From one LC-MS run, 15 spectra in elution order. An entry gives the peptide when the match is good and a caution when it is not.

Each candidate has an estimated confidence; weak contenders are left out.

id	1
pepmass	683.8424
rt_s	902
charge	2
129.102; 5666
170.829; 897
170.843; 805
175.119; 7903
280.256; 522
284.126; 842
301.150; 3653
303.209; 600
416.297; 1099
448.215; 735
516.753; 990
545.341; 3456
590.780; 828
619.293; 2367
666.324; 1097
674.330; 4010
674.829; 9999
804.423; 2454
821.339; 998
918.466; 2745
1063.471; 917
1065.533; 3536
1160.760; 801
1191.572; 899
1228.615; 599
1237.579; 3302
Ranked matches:
#1 KGDFNGSDEIKR picked at isotope +1: 99%
Ions assigned:
* 175.119 = y1
* 284.126 = b3-NH3
* 301.150 = b3
* 303.209 = y2
* 416.297 = y3
* 448.215 = b4
* 545.341 = y4
* 590.780 = y10++
* 619.293 = b6
* 674.330 = p-H2O++
* 674.829 = p-NH3++
* 804.423 = y7
* 821.339 = b8
* 918.466 = y8
* 1063.471 = b10
* 1065.533 = y9
* 1191.572 = b11
* 1237.579 = y11

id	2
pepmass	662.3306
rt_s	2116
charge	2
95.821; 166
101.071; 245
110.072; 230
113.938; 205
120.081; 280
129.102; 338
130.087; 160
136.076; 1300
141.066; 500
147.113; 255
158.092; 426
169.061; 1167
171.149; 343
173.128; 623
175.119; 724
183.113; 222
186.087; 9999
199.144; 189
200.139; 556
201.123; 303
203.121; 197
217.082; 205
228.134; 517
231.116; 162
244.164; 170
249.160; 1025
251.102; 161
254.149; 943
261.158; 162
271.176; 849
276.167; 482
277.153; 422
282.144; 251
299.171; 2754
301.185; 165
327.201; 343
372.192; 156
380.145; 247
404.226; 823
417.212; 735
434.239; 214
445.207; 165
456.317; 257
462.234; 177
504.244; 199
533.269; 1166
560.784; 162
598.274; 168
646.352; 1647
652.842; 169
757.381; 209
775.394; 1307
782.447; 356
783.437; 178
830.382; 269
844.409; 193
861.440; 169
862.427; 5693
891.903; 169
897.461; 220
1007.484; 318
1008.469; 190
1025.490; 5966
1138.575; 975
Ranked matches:
#1 ANIYSELQ[Deamidated]QTR: 95%
Ions assigned:
* 101.071 = immonium Q
* 136.076 = immonium Y
* 158.092 = a2
* 169.061 = b2-NH3
* 175.119 = y1
* 186.087 = b2
* 200.139 = int. NI-CO
* 217.082 = int. SE
* 228.134 = int. NI
* 249.160 = int. IY-CO
* 251.102 = int. YS
* 271.176 = a3
* 276.167 = y2
* 277.153 = int. IY
* 282.144 = b3-NH3
* 299.171 = b3
* 380.145 = int. YSE
* 404.226 = y3
* 434.239 = a4
* 445.207 = b4-NH3
* 462.234 = b4
* 504.244 = y8-H2O++
* 533.269 = y4
* 560.784 = y9-H2O++
* 646.352 = y5
* 757.381 = y6-H2O
* 775.394 = y6
* 844.409 = y7-H2O
* 862.427 = y7
* 1007.484 = y8-H2O
* 1008.469 = y8-NH3
* 1025.490 = y8
* 1138.575 = y9

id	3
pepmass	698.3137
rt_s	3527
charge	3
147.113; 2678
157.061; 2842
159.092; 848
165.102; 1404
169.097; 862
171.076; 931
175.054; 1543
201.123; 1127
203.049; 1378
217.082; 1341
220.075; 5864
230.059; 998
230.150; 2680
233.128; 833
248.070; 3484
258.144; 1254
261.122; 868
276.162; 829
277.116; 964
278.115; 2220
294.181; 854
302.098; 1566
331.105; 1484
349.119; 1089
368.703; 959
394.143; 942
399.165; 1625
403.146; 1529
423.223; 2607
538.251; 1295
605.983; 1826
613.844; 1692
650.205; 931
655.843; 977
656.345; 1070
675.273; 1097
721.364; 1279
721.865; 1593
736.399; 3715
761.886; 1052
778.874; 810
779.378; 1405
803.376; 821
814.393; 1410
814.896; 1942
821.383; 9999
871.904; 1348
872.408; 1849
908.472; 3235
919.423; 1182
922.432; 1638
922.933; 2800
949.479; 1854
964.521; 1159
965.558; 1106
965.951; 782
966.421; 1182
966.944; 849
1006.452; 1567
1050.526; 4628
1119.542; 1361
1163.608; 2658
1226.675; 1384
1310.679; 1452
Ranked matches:
#1 C[Carbamidomethyl]STDADMFITKPWDFEK picked at isotope +2: 99%
Ions assigned:
* 147.113 = y1
* 159.092 = immonium W
* 217.082 = int. TD
* 220.075 = a2
* 230.059 = b2-H2O
* 230.150 = int. TK
* 248.070 = b2
* 258.144 = y2-H2O
* 302.098 = int. DAD
* 331.105 = b3-H2O
* 349.119 = b3
* 394.143 = int. DMF
* 399.165 = int. PWD
* 403.146 = int. TDAD
* 423.223 = y3
* 538.251 = y4
* 650.205 = b6
* 655.843 = y10++
* 656.345 = y10++ iso1
* 675.273 = int. PWDFE
* 721.364 = y11++
* 721.865 = y11++ iso1
* 778.874 = y12++
* 779.378 = y12++ iso1
* 803.376 = y6-H2O
* 814.393 = y13++
* 814.896 = y13++ iso1
* 821.383 = y6
* 871.904 = y14++
* 872.408 = y14++ iso1
* 922.432 = y15++
* 922.933 = y15++ iso1
* 949.479 = y7
* 965.951 = y16++
* 1050.526 = y8
* 1163.608 = y9
* 1310.679 = y10

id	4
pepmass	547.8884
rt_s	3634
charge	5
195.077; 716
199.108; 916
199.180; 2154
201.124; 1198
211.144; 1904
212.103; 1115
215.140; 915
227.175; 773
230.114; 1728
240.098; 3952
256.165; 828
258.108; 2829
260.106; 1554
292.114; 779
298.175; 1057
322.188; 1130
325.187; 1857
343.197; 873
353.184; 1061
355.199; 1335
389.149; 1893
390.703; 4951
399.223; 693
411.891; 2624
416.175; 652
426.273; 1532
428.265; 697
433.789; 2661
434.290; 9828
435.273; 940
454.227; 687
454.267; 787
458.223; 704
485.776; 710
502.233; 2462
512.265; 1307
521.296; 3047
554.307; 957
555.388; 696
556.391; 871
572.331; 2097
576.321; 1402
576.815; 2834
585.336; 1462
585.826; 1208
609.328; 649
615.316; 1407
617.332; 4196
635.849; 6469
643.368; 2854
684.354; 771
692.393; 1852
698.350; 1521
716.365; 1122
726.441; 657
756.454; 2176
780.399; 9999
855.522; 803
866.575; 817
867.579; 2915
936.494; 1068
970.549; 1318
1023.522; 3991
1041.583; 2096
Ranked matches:
#1 MQELITVEGTTNLAPISGVPEEHIR picked at isotope +1: 90%
Ions assigned:
* 260.106 = b2
* 298.175 = int. PIS
* 355.199 = int. PISG
* 389.149 = b3
* 390.703 = y6++
* 411.891 = y11+++
* 454.267 = int. PISGV
* 502.233 = b4
* 512.265 = y9++
* 554.307 = y4
* 615.316 = b5
* 617.332 = y11++
* 684.354 = p++++
* 698.350 = b6-H2O
* 716.365 = b6
* 780.399 = y6
* 936.494 = y8
* 1023.522 = y9

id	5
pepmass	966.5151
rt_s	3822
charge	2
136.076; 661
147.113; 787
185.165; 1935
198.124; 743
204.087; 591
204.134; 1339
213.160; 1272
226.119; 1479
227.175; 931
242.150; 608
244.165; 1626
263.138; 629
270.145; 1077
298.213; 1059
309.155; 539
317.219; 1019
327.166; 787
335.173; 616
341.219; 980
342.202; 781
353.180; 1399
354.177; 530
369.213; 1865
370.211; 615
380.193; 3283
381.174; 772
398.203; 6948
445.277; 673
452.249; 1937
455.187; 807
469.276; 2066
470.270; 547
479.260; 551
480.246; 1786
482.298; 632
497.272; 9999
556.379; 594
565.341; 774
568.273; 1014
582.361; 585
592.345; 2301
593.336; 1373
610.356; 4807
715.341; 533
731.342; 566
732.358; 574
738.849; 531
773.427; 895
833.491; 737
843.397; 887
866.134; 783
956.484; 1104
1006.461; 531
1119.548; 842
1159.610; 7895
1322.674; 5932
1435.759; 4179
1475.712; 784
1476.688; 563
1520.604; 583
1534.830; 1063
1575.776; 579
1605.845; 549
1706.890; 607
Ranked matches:
#1 [Carbamidomethyl]-APTAVIYPNDQIFQIGK: 40%
Ions assigned:
* 136.076 = immonium Y
* 147.113 = y1
* 185.165 = int. VI-CO
* 198.124 = a2
* 204.134 = y2
* 213.160 = int. VI
* 226.119 = b2
* 242.150 = int. QI
* 270.145 = int. PTA
* 309.155 = b3-H2O
* 317.219 = y3
* 327.166 = b3
* 369.213 = int. PTAV
* 370.211 = a4
* 380.193 = b4-H2O
* 398.203 = b4
* 445.277 = y4
* 455.187 = int. PNDQ
* 469.276 = a5
* 479.260 = b5-H2O
* 482.298 = int. PTAVI
* 497.272 = b5
* 568.273 = int. PNDQI
* 582.361 = a6
* 592.345 = y5
* 610.356 = b6
* 715.341 = int. PNDQIF
* 833.491 = y7
* 1159.610 = y10
* 1322.674 = y11
* 1435.759 = y12
* 1534.830 = y13

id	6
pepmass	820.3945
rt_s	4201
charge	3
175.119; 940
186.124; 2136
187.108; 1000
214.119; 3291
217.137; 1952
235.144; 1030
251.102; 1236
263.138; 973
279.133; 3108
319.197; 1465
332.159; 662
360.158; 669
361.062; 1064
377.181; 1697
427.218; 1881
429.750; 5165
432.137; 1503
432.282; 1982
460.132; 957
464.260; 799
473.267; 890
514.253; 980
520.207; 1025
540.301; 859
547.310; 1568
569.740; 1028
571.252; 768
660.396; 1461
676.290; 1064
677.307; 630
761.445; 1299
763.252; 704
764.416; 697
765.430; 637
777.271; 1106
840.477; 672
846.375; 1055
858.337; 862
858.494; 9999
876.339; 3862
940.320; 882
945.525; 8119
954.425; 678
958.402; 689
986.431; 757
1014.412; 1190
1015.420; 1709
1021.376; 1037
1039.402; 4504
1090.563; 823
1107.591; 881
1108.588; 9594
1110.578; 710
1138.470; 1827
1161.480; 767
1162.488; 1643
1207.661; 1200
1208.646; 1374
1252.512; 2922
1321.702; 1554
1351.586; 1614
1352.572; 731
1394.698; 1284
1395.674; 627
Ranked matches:
#1 VSGDEDC[Carbamidomethyl]LYVNVYSPTLDLTAK: 75%
Ions assigned:
* 186.124 = int. VN-CO
* 187.108 = b2
* 214.119 = int. VN
* 235.144 = int. YV-CO
* 251.102 = int. YS
* 263.138 = int. YV
* 319.197 = y3
* 377.181 = int. YVN
* 427.218 = int. PTLD
* 429.750 = y8++
* 432.282 = y4
* 464.260 = y9-H2O++
* 473.267 = y9++
* 540.301 = int. PTLDL
* 547.310 = y5
* 660.396 = y6
* 761.445 = y7
* 763.252 = b7
* 840.477 = y8-H2O
* 858.337 = b8-H2O
* 858.494 = y8
* 876.339 = b8
* 945.525 = y9
* 1039.402 = b9
* 1108.588 = y10
* 1138.470 = b10
* 1207.661 = y11
* 1252.512 = b11
* 1321.702 = y12
* 1351.586 = b12

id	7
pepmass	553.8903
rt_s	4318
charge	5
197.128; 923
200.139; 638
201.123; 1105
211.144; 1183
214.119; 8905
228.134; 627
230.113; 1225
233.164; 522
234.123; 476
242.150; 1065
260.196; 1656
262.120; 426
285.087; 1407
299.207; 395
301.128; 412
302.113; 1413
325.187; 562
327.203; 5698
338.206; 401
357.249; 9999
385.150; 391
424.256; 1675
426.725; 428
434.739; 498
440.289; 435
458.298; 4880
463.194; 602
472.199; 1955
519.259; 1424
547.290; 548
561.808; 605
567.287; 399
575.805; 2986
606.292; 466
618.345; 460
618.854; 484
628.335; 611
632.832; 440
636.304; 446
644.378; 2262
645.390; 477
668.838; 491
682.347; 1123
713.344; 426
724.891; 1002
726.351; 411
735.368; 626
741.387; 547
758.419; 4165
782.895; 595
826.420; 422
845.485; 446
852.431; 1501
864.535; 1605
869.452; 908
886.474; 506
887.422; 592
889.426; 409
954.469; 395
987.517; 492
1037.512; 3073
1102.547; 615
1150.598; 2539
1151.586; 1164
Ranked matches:
#1 NVLPVQGYHGIQGLWDTQNWTPLK picked at isotope +1: 98%
Ions assigned:
* 197.128 = int. PV
* 200.139 = int. VQ-CO
* 211.144 = int. LP
* 214.119 = b2
* 228.134 = int. VQ
* 230.113 = int. TQ
* 242.150 = int. IQ
* 260.196 = y2
* 299.207 = a3
* 301.128 = int. YH
* 302.113 = int. WD
* 325.187 = int. PVQ
* 327.203 = b3
* 357.249 = y3
* 424.256 = b4
* 434.739 = y7-H2O++
* 440.289 = y4-H2O
* 458.298 = y4
* 636.304 = y10-NH3++
* 644.378 = y5
* 682.347 = b13++
* 741.387 = y6-NH3
* 758.419 = y6
* 869.452 = y7-NH3
* 886.474 = y7
* 987.517 = y8
* 1102.547 = y9

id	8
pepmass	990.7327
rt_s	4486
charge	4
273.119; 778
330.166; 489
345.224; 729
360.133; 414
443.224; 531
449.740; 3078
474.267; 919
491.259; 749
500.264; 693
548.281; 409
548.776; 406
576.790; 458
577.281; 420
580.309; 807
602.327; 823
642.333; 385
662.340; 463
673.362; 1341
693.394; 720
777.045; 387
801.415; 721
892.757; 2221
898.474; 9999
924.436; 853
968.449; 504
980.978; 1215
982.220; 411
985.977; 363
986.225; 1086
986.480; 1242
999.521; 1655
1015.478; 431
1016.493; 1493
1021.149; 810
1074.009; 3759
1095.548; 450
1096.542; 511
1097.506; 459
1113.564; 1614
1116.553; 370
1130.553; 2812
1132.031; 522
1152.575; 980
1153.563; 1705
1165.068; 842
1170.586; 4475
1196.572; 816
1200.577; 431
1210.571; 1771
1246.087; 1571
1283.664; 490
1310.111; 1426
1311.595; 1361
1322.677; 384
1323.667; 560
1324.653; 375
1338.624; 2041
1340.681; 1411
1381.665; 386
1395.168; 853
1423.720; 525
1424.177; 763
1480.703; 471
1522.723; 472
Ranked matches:
#1 SEILHLC[Carbamidomethyl]DEVDGLTHQLADLC[Carbamidomethyl]AQGLGNTPQAQEVAR picked at isotope +1: 99%
Ions assigned:
* 273.119 = int. GNT
* 330.166 = b3
* 345.224 = y3
* 360.133 = int. C[Carbamidomethyl]AQ
* 449.740 = y8++
* 474.267 = y4
* 491.259 = y9-H2O++
* 500.264 = y9++
* 548.281 = y10-H2O++
* 548.776 = y10-NH3++
* 576.790 = y11-H2O++
* 577.281 = y11-NH3++
* 580.309 = b5
* 602.327 = y5
* 642.333 = y12++
* 662.340 = y13-NH3++
* 673.362 = y6
* 693.394 = b6
* 801.415 = y7
* 892.757 = b24+++
* 898.474 = y8
* 924.436 = b16++
* 968.449 = b8
* 980.978 = b17++
* 985.977 = p-H2O++++
* 986.225 = p-NH3++++
* 986.480 = p-NH3++++ iso1
* 999.521 = y9
* 1016.493 = b18++
* 1021.149 = b28+++
* 1074.009 = b19++
* 1095.548 = y10-H2O
* 1096.542 = y10-NH3
* 1113.564 = y10
* 1130.553 = b20++
* 1152.575 = y11-H2O
* 1153.563 = y11-NH3
* 1170.586 = y11
* 1196.572 = b10
* 1210.571 = b21++
* 1246.087 = b22++
* 1283.664 = y12
* 1310.111 = b23++
* 1311.595 = b11
* 1322.677 = y13-H2O
* 1323.667 = y13-NH3
* 1324.653 = y25++
* 1338.624 = b24++
* 1340.681 = y13
* 1395.168 = b25++
* 1480.703 = b27++

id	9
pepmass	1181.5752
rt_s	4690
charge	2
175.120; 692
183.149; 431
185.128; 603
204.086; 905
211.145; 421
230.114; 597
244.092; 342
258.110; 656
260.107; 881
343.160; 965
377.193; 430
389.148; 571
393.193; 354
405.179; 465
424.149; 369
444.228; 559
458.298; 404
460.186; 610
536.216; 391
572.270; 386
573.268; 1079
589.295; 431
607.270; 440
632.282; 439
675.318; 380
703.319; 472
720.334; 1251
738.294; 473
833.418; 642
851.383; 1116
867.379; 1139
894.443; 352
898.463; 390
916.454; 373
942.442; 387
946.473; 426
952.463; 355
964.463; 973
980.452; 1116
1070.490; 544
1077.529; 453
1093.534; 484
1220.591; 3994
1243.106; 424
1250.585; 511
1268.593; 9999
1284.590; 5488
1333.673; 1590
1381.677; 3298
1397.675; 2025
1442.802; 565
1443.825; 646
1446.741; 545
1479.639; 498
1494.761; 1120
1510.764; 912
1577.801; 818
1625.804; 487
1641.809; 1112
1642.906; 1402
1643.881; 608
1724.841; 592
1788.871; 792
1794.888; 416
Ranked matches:
#1 LAMQEFM[Oxidation]ILPTGATSFTEAMR picked at isotope +1: 99%
Ions assigned:
* 175.120 = y1
* 183.149 = int. LP-CO
* 185.128 = b2
* 211.145 = int. LP
* 230.114 = int. TGA
* 258.110 = int. QE
* 260.107 = int. MQ
* 377.193 = y3
* 389.148 = int. MQE
* 405.179 = int. QEF
* 444.228 = b4
* 460.186 = int. AMQE
* 536.216 = int. MQEF
* 573.268 = b5
* 703.319 = b6-NH3
* 720.334 = b6
* 867.379 = b7
* 916.454 = b8-CH4SO
* 942.442 = y8
* 952.463 = a8
* 980.452 = b8
* 1070.490 = y10
* 1093.534 = b9
* 1250.585 = y12-H2O
* 1268.593 = y12
* 1381.677 = y13
* 1494.761 = y14
* 1577.801 = y15-CH4SO
* 1641.809 = y15
* 1788.871 = y16

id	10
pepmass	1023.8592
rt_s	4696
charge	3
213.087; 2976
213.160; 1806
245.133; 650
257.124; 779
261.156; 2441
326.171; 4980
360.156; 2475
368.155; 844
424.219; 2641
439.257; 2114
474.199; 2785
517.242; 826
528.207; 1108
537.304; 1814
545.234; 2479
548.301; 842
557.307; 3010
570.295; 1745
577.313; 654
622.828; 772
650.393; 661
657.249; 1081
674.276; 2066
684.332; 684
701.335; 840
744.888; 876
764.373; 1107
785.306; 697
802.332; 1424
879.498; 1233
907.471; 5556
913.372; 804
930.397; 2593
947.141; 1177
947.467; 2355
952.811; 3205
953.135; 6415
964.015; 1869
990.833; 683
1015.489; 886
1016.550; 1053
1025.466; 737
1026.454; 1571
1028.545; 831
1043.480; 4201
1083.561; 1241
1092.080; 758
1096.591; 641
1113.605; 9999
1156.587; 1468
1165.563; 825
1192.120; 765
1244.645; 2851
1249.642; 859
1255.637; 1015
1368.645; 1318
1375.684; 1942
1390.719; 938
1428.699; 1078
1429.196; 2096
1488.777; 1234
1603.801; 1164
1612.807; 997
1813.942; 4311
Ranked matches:
#1 VLPDFNAEQQLPIDLMMPHTQILYNK picked at isotope +1: 95%
Ions assigned:
* 213.087 = int. PD
* 213.160 = b2
* 245.133 = int. LM
* 257.124 = int. QQ
* 261.156 = y2
* 326.171 = int. LPD
* 360.156 = int. PDF
* 424.219 = y3
* 439.257 = int. LPID
* 474.199 = int. PDFN
* 537.304 = y4
* 545.234 = int. PDFNA
* 548.301 = y9-H2O++
* 557.307 = y9++
* 570.295 = int. PIDLM
* 577.313 = int. PHTQI
* 622.828 = y10++
* 650.393 = y5
* 674.276 = int. PDFNAE
* 701.335 = int. PIDLMM
* 744.888 = y12++
* 879.498 = y7
* 907.471 = y15++
* 952.811 = y24+++
* 964.015 = y16++
* 1016.550 = y8
* 1083.561 = y18-NH3++
* 1092.080 = y18++
* 1096.591 = y9-NH3
* 1113.605 = y9
* 1156.587 = y19++
* 1192.120 = y20++
* 1244.645 = y10
* 1255.637 = b11
* 1375.684 = y11
* 1428.699 = y24++
* 1429.196 = y24++ iso1
* 1488.777 = y12
* 1603.801 = y13
* 1813.942 = y15

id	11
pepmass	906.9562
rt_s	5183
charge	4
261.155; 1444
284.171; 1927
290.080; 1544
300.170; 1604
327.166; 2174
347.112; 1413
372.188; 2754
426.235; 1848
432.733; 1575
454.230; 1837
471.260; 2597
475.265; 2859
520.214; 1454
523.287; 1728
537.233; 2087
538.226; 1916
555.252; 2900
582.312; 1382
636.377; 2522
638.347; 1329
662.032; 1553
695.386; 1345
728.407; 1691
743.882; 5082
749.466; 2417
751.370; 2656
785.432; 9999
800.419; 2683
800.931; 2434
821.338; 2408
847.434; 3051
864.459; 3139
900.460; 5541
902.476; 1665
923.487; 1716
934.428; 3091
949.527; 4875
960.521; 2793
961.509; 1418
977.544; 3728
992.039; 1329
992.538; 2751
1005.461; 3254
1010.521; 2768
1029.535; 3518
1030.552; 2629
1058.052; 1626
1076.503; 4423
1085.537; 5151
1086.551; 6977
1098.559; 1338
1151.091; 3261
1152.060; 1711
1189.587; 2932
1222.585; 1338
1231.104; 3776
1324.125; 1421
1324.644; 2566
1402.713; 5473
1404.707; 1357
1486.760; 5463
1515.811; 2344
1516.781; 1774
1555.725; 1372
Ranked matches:
#1 NNPGTAPVILWC[Carbamidomethyl]EGGPSASSLLGLFGQN[Deamidated]GPFSLHK picked at isotope +1: 90%
Ions assigned:
* 284.171 = y2
* 290.080 = int. C[Carbamidomethyl]E
* 300.170 = int. LW
* 327.166 = int. PGTA
* 523.287 = int. PGTAPV
* 537.233 = b6-H2O
* 538.226 = b6-NH3
* 555.252 = b6
* 728.407 = y6
* 751.370 = b8
* 785.432 = y7
* 847.434 = b9-NH3
* 864.459 = b9
* 900.460 = y8
* 960.521 = b10-NH3
* 977.544 = b10
* 1010.521 = y9-H2O
* 1029.535 = y20++
* 1058.052 = y21++
* 1085.537 = y10
* 1086.551 = y22++
* 1151.091 = y23++
* 1222.585 = y24-NH3++
* 1231.104 = y24++
* 1324.125 = y25++
* 1402.713 = y13
* 1486.760 = y28++
* 1515.811 = y14

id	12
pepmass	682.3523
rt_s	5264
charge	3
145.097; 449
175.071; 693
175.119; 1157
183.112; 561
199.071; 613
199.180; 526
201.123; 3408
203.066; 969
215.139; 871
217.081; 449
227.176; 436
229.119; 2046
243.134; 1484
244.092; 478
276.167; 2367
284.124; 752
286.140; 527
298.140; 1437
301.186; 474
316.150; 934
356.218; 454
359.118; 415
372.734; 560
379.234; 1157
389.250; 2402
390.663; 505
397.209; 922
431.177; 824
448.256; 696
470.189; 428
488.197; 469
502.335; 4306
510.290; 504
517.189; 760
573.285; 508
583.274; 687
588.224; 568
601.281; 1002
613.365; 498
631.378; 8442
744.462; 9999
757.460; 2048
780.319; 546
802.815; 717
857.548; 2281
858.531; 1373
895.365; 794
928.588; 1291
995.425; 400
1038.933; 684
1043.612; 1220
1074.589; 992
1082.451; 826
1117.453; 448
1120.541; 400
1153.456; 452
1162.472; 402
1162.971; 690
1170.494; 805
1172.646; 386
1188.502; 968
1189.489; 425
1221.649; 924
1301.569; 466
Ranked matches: no reliable match

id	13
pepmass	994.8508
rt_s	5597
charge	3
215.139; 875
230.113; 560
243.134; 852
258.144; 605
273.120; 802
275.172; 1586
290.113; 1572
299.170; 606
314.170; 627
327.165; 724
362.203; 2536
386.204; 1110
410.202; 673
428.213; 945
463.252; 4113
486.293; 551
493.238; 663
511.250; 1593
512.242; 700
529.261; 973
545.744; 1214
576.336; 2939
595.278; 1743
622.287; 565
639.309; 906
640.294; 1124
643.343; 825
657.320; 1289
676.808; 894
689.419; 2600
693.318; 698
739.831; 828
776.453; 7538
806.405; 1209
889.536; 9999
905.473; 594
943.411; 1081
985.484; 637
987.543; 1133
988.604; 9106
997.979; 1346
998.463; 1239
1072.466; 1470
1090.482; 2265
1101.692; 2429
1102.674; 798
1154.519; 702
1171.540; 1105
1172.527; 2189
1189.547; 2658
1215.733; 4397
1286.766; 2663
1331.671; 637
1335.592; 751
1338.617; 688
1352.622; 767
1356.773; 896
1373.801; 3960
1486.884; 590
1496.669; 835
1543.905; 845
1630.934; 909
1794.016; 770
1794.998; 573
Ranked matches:
#1 ELANTQN[Deamidated]GNFVYSGLSANLVLSLLTSGAK: 80%
#2 ELANTQNGN[Deamidated]FVYSGLSANLVLSLLTSGAK: 15%
The fragments leave the site open.
Ions assigned, assuming the first:
* 215.139 = a2
* 230.113 = int. TQ
* 243.134 = b2
* 258.144 = y3-NH3
* 273.120 = int. SAN
* 275.172 = y3
* 299.170 = int. LAN
* 314.170 = b3
* 362.203 = y4
* 386.204 = int. LSAN
* 410.202 = b4-H2O
* 428.213 = b4
* 463.252 = y5
* 486.293 = y10-NH3++
* 511.250 = b5-H2O
* 529.261 = b5
* 576.336 = y6
* 639.309 = b6-H2O
* 640.294 = b6-NH3
* 657.320 = b6
* 689.419 = y7
* 776.453 = y8
* 889.536 = y9
* 943.411 = b9
* 988.604 = y10
* 1072.466 = b10-H2O
* 1090.482 = b10
* 1101.692 = y11
* 1171.540 = b11-H2O
* 1172.527 = b11-NH3
* 1189.547 = b11
* 1215.733 = y12
* 1286.766 = y13
* 1335.592 = b12-NH3
* 1352.622 = b12
* 1356.773 = y14-NH3
* 1373.801 = y14
* 1486.884 = y15
* 1496.669 = b14
* 1543.905 = y16
* 1630.934 = y17
* 1794.016 = y18

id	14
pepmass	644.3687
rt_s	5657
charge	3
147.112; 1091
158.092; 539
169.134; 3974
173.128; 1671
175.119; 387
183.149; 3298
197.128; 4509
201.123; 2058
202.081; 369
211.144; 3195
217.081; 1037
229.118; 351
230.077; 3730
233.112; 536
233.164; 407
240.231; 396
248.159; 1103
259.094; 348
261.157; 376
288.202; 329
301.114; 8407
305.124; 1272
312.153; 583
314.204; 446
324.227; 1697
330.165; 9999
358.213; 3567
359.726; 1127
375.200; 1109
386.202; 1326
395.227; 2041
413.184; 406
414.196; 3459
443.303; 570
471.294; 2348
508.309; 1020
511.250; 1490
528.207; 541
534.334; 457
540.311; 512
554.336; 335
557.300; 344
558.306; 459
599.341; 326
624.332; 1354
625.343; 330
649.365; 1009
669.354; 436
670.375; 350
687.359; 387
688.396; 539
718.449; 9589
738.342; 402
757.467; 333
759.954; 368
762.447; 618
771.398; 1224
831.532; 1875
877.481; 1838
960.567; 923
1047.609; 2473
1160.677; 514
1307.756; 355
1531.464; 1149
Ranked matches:
#1 [Carbamidomethyl]-GDAIPIFLSEIPLLFTK: 75%
Ions assigned:
* 147.112 = y1
* 173.128 = int. LS-CO
* 183.149 = int. IP-CO
* 201.123 = int. LS
* 202.081 = a2
* 211.144 = int. IP
* 217.081 = int. SE
* 230.077 = b2
* 233.164 = int. IF-CO
* 248.159 = y2
* 261.157 = int. IF
* 301.114 = b3
* 312.153 = int. LSE-H2O
* 324.227 = int. IPI
* 330.165 = int. LSE
* 358.213 = int. PIF
* 359.726 = y6++
* 386.202 = a4
* 395.227 = y3
* 414.196 = b4
* 471.294 = int. IPIF
* 508.309 = y4
* 511.250 = b5
* 624.332 = b6
* 718.449 = y6
* 771.398 = b7
* 831.532 = y7
* 960.567 = y8
* 1047.609 = y9
* 1160.677 = y10
* 1307.756 = y11

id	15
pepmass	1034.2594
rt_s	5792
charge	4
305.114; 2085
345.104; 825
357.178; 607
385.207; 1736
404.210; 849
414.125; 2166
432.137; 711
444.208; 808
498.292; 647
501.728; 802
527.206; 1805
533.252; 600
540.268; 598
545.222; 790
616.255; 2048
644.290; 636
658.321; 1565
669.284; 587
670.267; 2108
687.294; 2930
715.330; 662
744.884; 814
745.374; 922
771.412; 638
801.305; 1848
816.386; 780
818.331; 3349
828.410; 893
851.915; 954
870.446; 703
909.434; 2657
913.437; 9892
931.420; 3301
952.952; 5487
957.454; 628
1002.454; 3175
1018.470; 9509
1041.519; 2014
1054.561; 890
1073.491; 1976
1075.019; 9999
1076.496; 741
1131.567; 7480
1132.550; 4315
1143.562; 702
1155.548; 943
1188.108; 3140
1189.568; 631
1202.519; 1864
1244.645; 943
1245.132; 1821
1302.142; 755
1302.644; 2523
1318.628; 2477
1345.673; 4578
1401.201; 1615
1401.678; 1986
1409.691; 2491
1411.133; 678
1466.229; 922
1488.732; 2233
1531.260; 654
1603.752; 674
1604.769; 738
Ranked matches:
#1 DNDSLAAMLAAEIQSDLLILMSDVDGIYNKPPWEEGAK picked at isotope +1: 99%
Ions assigned:
* 345.104 = b3
* 385.207 = int. LAAE
* 404.210 = y4
* 414.125 = b4-H2O
* 432.137 = b4
* 444.208 = int. IQSD
* 527.206 = b5-H2O
* 533.252 = y5
* 545.222 = b5
* 616.255 = b6
* 669.284 = b7-H2O
* 670.267 = b7-NH3
* 687.294 = b7
* 744.884 = y13++
* 801.305 = b8-NH3
* 816.386 = y7
* 818.331 = b8
* 851.915 = y15++
* 909.434 = y16++
* 913.437 = y8
* 931.420 = b9
* 952.952 = y17++
* 1002.454 = b10
* 1018.470 = y18++
* 1041.519 = y9
* 1073.491 = b11
* 1075.019 = y19++
* 1131.567 = y20++
* 1188.108 = y21++
* 1202.519 = b12
* 1244.645 = y22++
* 1302.142 = y23++
* 1302.644 = y23++ iso1
* 1318.628 = y11
* 1345.673 = y24++
* 1401.201 = y25-NH3++
* 1409.691 = y25++
* 1466.229 = y26++
* 1488.732 = y13
* 1603.752 = y14
* 1604.769 = y14 iso1

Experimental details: The sample was prepared from Psylliodes chrysocephalus. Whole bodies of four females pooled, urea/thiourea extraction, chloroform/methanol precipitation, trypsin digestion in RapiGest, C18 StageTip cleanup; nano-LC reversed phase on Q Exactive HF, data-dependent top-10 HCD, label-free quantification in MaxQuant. The sample: material: whole body, adult females (pool of 4). Peptides were produced with trypsin as the protease. Method used for fragmentation: HCD.